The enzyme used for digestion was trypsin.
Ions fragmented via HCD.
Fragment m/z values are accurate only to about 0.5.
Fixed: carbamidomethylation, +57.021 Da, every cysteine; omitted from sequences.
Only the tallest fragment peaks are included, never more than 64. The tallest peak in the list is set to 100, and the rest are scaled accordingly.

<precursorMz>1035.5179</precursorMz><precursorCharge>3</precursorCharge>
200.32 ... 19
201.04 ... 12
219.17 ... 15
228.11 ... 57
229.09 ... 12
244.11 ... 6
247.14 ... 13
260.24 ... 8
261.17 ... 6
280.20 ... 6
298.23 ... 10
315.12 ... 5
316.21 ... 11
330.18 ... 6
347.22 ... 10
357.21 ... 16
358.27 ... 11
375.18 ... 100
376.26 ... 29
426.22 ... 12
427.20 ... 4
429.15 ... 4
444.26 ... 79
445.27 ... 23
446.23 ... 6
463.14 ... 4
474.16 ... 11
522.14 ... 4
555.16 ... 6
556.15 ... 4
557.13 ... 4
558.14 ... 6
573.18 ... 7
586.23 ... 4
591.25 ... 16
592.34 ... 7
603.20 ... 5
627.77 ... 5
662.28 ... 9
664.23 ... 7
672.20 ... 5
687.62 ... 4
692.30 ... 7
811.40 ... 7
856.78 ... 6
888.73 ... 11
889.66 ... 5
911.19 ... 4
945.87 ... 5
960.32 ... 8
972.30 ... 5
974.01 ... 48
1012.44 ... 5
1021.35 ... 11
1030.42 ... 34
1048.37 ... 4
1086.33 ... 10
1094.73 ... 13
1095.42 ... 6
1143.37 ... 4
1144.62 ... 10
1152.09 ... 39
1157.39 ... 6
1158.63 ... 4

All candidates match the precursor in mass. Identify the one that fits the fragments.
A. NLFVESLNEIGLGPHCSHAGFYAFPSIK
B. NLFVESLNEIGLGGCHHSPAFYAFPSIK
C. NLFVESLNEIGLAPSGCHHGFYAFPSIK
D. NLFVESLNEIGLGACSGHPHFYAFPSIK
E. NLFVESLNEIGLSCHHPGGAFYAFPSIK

Option E: NLFVESLNEIGLSCHHPGGAFYAFPSIK. For the b and y ions, the match counts are 14 for A, 14 for B, 13 for C, 15 for D and 17 for E.

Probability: 99%
Peak labels: 260.24 is y2+, 347.22 is y3+, 444.26 is y4+, 591.25 is y5+, 662.28 is y6+, 627.77 is y12++, 888.73 is y16++, 1030.42 is y19++, 1094.73 is y20++, 228.11 is b2+, 375.18 is b3+, 474.16 is b4+, 603.20 is b5+, 330.18 is y3-NH3+, 426.22 is y4-H2O+, 357.21 is b3-H2O+, 586.23 is b5-NH3+, 376.26 is b3+ iso1, 445.27 is y4+ iso1, 592.34 is y5+ iso1